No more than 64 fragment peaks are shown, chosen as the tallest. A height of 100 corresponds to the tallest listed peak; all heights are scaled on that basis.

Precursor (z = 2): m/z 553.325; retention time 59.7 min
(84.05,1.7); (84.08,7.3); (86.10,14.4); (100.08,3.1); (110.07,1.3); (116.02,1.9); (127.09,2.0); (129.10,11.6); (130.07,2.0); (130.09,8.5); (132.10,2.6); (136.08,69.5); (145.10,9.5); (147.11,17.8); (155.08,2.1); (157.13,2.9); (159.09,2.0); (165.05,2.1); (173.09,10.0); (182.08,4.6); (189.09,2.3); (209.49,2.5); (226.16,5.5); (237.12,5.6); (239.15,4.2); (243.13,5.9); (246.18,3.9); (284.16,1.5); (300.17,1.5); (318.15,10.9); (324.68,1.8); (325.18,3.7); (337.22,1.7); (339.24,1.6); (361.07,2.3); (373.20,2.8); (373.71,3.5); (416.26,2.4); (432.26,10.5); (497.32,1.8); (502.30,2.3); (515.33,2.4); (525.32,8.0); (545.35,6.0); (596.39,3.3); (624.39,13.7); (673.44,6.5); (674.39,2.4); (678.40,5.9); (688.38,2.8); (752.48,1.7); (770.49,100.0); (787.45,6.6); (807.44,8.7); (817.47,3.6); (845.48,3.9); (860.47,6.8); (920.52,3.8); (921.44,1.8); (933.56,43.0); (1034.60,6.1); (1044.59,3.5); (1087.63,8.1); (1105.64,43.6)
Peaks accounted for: 147.11 y1, 246.18 y2, 432.26 y3, 545.35 y4, 673.44 y5, 337.22 y5²⁺, 770.49 y6, 933.56 y7, 1034.60 y8, 173.09 b2, 674.39 b6, 860.47 b7, 129.10 y1-H2O, 130.09 y1-NH3, 155.08 b2-H2O, 318.15 b3-H2O, 145.10 a2, 1105.64 p, 226.16 internal PK, 300.17 internal IW, 339.24 internal PKI, 502.30 internal YPKI, 525.32 internal PKIW, 624.39 internal PKIWV, 84.08 immonium K-NH3, 86.10 immonium L/I, 136.08 immonium Y, 159.09 immonium W
Top candidate: ATYPKIWVK (0.99)
Modifications: none
Elemental formula: C55H84N12O12
Intensity explained: 78%
Cleavages seen: 8 of 8
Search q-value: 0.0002
Source protein: Complement factor B (CFB, P00751)
Residues: 315-323
Protein's organism: Homo sapiens
Order not shown by the fragments: none

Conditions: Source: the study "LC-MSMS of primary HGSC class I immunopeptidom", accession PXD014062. Sample organism: Homo sapiens. The peptides were measured without protease digestion. The mass spectrometer used for acquisition was Q Exactive HF.